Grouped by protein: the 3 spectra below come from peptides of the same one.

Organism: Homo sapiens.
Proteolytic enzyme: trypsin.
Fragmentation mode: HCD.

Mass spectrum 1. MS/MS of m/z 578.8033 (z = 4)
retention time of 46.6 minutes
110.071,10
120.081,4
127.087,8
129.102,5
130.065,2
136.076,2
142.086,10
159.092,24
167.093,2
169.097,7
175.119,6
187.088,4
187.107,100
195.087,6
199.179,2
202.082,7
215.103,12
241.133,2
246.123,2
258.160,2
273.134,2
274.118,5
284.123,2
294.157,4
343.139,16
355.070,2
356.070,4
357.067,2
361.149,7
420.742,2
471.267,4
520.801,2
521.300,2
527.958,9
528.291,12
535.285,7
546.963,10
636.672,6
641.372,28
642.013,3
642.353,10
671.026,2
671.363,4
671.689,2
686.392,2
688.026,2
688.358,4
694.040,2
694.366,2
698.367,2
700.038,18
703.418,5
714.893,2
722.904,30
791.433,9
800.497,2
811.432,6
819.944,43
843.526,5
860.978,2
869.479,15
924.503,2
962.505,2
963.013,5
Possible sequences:
1. DVSSWVGHYGALVTHSSVRVR | confident
Peak annotations: H immonium = 110.07 | Y immonium = 136.08 | W immonium = 159.09 | int. GH-CO = 167.09 | y1 = 175.12 | a2 = 187.11 | int. GH = 195.09 | b2 = 215.10 | int. SW-CO = 246.12 | int. SW = 274.12 | b3-H2O = 284.12 | int. VGH = 294.16 | int. SSW-H2O = 343.14 | int. SSW = 361.15 | y7^2+ = 420.74 | y8^2+ = 471.27 | y9^2+ = 520.80 | y9^2+ iso1 = 521.30 | y14^3+ = 527.96 | y14^3+ iso1 = 528.29 | y15^3+ = 546.96 | y12^2+ = 641.37 | y17^3+ = 642.01 | y18^3+ = 671.03 | y6-NH3 = 686.39 | y19^3+ = 700.04 | y6 = 703.42 | y13^2+ = 722.90 | y14^2+ = 791.43 | y15-NH3^2+ = 811.43 | y15^2+ = 819.94 | y16^2+ = 869.48 | y8-NH3 = 924.50

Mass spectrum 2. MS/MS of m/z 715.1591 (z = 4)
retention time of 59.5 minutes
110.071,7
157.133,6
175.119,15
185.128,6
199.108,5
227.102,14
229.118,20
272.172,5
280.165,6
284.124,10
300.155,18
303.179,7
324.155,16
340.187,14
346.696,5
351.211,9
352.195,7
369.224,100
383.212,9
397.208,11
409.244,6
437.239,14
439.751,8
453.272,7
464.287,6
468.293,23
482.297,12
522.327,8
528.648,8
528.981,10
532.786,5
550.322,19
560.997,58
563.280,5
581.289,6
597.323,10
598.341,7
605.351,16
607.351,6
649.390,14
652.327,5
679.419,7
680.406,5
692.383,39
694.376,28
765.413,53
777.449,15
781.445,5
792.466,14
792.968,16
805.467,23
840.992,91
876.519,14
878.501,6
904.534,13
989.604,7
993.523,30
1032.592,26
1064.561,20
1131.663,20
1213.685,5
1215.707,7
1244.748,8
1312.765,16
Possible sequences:
1. LPADPSLALDALPPELLVQVLSHVPPR | confident
Peak annotations: H immonium = 110.07 | int. LA-CO = 157.13 | y1 = 175.12 | int. LA = 185.13 | int. PE-CO = 199.11 | int. PE = 227.10 | int. LD = 229.12 | y2 = 272.17 | int. PAD = 284.12 | int. ALD = 300.16 | y5^2+ = 303.18 | int. PPE = 324.16 | int. PEL = 340.19 | y6^2+ = 346.70 | y3-H2O = 351.21 | y3-NH3 = 352.20 | y3 = 369.22 | b4 = 397.21 | int. LPPE = 437.24 | int. PELL = 453.27 | y4 = 468.29 | int. PSLAL = 482.30 | y14^3+ = 528.65 | y14^3+ iso1 = 528.98 | int. PPELL = 550.32 | y15^3+ = 561.00 | b6-H2O = 563.28 | b6 = 581.29 | int. PSLALD = 597.32 | y5 = 605.35 | int. PPELLV = 649.39 | y12^2+ = 679.42 | y6 = 692.38 | b7 = 694.38 | b8 = 765.41 | y14^2+ = 792.47 | y14^2+ iso1 = 792.97 | y7 = 805.47 | y15^2+ = 840.99 | b9 = 878.50 | y8 = 904.53 | b10 = 993.52 | y9 = 1032.59 | b11 = 1064.56 | y10 = 1131.66 | y11 = 1244.75

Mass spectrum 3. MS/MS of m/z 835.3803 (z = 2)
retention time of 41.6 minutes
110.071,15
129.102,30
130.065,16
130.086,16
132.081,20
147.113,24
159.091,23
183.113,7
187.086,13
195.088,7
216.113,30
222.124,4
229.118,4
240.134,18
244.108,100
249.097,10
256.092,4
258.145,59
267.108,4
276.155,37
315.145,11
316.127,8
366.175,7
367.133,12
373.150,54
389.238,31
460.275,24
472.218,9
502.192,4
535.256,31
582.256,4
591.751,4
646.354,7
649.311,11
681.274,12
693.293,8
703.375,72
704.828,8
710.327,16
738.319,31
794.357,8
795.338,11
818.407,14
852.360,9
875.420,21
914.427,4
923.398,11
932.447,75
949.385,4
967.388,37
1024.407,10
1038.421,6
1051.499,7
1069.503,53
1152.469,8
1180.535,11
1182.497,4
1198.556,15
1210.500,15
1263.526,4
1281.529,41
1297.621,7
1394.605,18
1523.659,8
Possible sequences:
1. GWEVEHGGN[Deamidated]GWAIEK | confident
Peak annotations: H immonium = 110.07 | y1-H2O = 129.10 | y1-NH3 = 130.09 | y1 = 147.11 | W immonium = 159.09 | int. HG = 195.09 | a2 = 216.11 | int. EV = 229.12 | b2 = 244.11 | int. EH-H2O = 249.10 | y2-H2O = 258.15 | int. EH = 267.11 | y2 = 276.16 | int. GWA = 315.15 | int. WE = 316.13 | int. VEH = 366.18 | int. HGGN[Deamidated] = 367.13 | b3 = 373.15 | y3 = 389.24 | y4 = 460.28 | b4 = 472.22 | y10^2+ = 535.26 | y5 = 646.35 | y12^2+ = 649.31 | y6 = 703.38 | y13-H2O^2+ = 704.83 | a6 = 710.33 | b6 = 738.32 | b7 = 795.34 | y7 = 818.41 | b8 = 852.36 | y8 = 875.42 | y9-H2O = 914.43 | y9 = 932.45 | b9-H2O = 949.39 | b9 = 967.39 | b10 = 1024.41 | y10-H2O = 1051.50 | y10 = 1069.50 | y11-H2O = 1180.54 | a11 = 1182.50 | y11 = 1198.56 | b11 = 1210.50 | b12-H2O = 1263.53 | b12 = 1281.53 | y12 = 1297.62 | b13 = 1394.61 | b14 = 1523.66

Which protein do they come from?
F-box only protein 17 (FBXO17, Q96EF6).

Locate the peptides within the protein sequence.
LPADPSLALDALPPELLVQVLSHVPPR (10-36), GWEVEHGGNGWAIEK (121-135), DVSSWVGHYGALVTHSSVRVR (254-274).

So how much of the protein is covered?
The covered part amounts to 63 of 278 residues (23%).